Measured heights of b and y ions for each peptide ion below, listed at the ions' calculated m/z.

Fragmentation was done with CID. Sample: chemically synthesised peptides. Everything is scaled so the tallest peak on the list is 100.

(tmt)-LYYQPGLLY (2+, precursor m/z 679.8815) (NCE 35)
295.165 24 <y2>, 343.254 1 <b1>, 408.249 1 <y3>, 506.318 3 <b2>, 562.324 83 <y5>,
669.381 6 <b3>, 690.382 2 <y6>, 797.440 100 <b4>, 951.514 10 <b6>, 1064.598 60 <b7>,
1177.682 1 <b8>

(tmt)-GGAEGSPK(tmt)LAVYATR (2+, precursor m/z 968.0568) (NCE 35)
287.192 3 <b1>, 344.213 14 <b2>, 347.204 4 <y3>, 415.250 14 <b3>, 510.267 25 <y4>,
544.293 60 <b4>, 571.832 5 <b8²⁺>, 601.314 24 <b5>, 609.336 14 <y5>, 624.387 47 <y9²⁺>,
628.374 8 <b9²⁺>, 663.893 36 <b10²⁺>, 667.903 4 <y10²⁺>, 680.373 35 <y6>, 688.346 45 <b6>,
696.414 91 <y11²⁺>, 713.427 43 <b11²⁺>, 760.935 17 <y12²⁺>, 793.457 35 <y7>, 794.959 44 <b12²⁺>,
796.454 15 <y13²⁺>, 824.965 39 <y14²⁺>, 830.477 56 <b13²⁺>, 881.001 86 <b14²⁺>, 1142.657 26 <b8>,
1150.715 4 <y8>, 1247.767 81 <y9>, 1255.741 25 <b9>, 1326.778 33 <b10>, 1334.799 21 <y10>,
1391.821 100 <y11>, 1425.847 34 <b11>, 1520.863 16 <y12>, 1588.910 17 <b12>, 1591.901 2 <y13>,
1648.922 3 <y14>, 1659.947 9 <b13>, 1760.995 34 <b14>

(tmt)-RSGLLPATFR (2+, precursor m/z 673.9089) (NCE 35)
322.187 8 <y2>, 378.750 2 <b5²⁺>, 386.271 32 <b1>, 423.235 6 <y3>, 427.276 10 <b6²⁺>,
462.795 10 <b7²⁺>, 473.303 8 <b2>, 494.272 3 <y4>, 513.319 32 <b8²⁺>, 530.325 3 <b3>,
586.853 50 <b9²⁺>, 591.325 34 <y5>, 643.409 61 <b4>, 704.409 10 <y6>, 756.493 45 <b5>,
817.493 6 <y7>, 853.546 2 <b6>, 874.515 26 <y8>, 924.583 16 <b7>, 961.547 100 <y9>,
1025.630 16 <b8>, 1172.699 60 <b9>

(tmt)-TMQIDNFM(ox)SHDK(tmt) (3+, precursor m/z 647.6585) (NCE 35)
314.684 33 <y3²⁺>, 358.200 22 <y4²⁺>, 376.276 67 <y1>, 431.718 11 <y5²⁺>, 491.303 67 <y2>,
505.252 11 <y6²⁺>, 562.274 100 <y7²⁺>, 590.317 33 <b3>, 619.787 22 <y8²⁺>, 628.362 56 <y3>,
703.401 33 <b4>, 715.394 56 <y4>, 725.836 11 <b10²⁺>, 783.350 44 <b11²⁺>, 805.879 11 <y11²⁺>,
818.428 100 <b5>, 862.429 22 <y5>, 932.471 44 <b6>, 1079.539 22 <b7>

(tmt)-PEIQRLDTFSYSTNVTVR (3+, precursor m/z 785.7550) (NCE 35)
345.201 2 <y6²⁺>, 375.235 3 <y3>, 427.258 14 <b5²⁺>, 456.266 20 <b2>, 470.248 2 <y8²⁺>,
474.303 6 <y4>, 483.800 3 <b6²⁺>, 541.314 100 <b7²⁺>, 569.350 18 <b3>, 587.299 5 <y10²⁺>,
588.346 6 <y5>, 591.838 9 <b8²⁺>, 637.822 3 <y11²⁺>, 665.372 14 <b9²⁺>, 689.394 14 <y6>,
695.336 8 <y12²⁺>, 697.408 24 <b4>, 708.888 17 <b10²⁺>, 751.878 8 <y13²⁺>, 790.420 5 <b11²⁺>,
829.928 12 <y14²⁺>, 833.936 9 <b12²⁺>, 853.509 9 <b5>, 884.459 11 <b13²⁺>, 893.958 15 <y15²⁺>,
939.489 15 <y8>, 941.481 41 <b14²⁺>, 950.500 33 <y16²⁺>, 966.593 5 <b6>, 991.015 24 <b15²⁺>,
1015.021 5 <y17²⁺>, 1026.521 20 <y9>, 1041.539 14 <b16²⁺>, 1081.620 14 <b7>, 1091.073 30 <b17²⁺>,
1173.590 11 <y10>, 1274.638 39 <y11>, 1329.736 2 <b9>, 1389.664 3 <y12>, 1416.768 3 <b10>,
1502.749 3 <y13>

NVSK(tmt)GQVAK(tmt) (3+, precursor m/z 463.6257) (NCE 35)
214.119 12 <b2>, 376.276 50 <y1>, 422.248 25 <b6²⁺>, 447.313 100 <y2>, 471.782 12 <b7²⁺>,
507.301 12 <b8²⁺>, 544.863 12 <y6²⁺>, 546.381 38 <y3>, 588.379 88 <y7²⁺>, 731.461 12 <y5>